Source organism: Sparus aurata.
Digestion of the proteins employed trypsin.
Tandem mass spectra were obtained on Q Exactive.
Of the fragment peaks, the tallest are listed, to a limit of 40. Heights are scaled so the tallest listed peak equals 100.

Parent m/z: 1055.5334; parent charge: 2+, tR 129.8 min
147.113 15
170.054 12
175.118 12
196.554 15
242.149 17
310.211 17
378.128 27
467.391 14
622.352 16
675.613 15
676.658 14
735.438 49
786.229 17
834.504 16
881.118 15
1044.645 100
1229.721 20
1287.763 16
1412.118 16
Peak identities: 147.113 y1, 242.149 int. IQ, 310.211 int. PLV, 378.128 b3, 622.352 y5, 735.438 y6, 834.504 y7, 1044.645 y9, 1229.721 y11
First choice: FDDFNNQGQPLVIQFTVK (good)
Molecular formula: C97H144N24O29
Error: -0.4 ppm
Intensity explained: 65%
Protein: Calreticulin (CALR, A0A671VE88)
Residues: 82-99
Taxon: Sparus aurata
Neutral mass: 2109.052 Da